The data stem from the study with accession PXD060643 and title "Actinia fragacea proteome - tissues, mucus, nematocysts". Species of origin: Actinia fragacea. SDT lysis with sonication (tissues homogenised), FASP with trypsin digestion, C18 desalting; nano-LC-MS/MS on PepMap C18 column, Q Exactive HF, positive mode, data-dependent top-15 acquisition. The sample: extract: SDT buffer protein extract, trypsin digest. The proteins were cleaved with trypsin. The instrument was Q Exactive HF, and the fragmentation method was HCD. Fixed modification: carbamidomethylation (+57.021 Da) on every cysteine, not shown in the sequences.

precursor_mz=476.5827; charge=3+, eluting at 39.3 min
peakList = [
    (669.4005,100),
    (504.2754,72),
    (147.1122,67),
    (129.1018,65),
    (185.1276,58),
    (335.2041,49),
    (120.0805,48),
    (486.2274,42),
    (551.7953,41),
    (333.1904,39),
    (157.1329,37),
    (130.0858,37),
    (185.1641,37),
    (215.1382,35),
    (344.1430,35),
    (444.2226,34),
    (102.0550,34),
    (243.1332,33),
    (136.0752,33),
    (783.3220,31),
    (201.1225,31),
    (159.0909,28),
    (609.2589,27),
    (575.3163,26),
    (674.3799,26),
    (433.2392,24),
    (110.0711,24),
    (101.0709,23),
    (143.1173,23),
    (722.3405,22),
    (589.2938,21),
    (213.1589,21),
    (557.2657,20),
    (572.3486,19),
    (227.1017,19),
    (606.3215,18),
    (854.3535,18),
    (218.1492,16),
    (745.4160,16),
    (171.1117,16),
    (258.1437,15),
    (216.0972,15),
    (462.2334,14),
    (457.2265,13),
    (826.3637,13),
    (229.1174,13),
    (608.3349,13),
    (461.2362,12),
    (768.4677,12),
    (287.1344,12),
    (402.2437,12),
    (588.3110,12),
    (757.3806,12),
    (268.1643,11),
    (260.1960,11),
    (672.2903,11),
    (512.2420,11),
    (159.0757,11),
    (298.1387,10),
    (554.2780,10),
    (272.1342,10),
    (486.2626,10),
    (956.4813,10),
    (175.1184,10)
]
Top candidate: IDDLPEAGIASQAK (prob. 99%)
Mods: none
Formula: C61H102N16O23
Precursor mass error: -2.9 ppm
Share of listed intensity explained: 31%
Backbone bonds with an ion: 10 of 13
Protein: Uncharacterized protein LOC116287130 isoform X1 (LOC116287130, A0A6P8HAV6)
Residues: 113-126
Observed mass: 1426.726 Da
Termini: one end was not made by the enzyme
Stretches of unproven order: I1-D2, G8-I9, S11-Q12
Explained peaks:
- 504.2754: y5
- 147.1122: y1
- 129.1018: y1-H2O
- 130.0858: y1-NH3
- 344.1430: b3
- 102.0550: immonium E
- 201.1225: a2
- 674.3799: y7
- 433.2392: y4
- 101.0709: immonium Q
- 218.1492: y2
- 745.4160: y8
- 457.2265: b4
- 229.1174: b2
- 287.1344: internal-ASQ
- 298.1387: internal-PEA
- 554.2780: b5
- 486.2626: y10++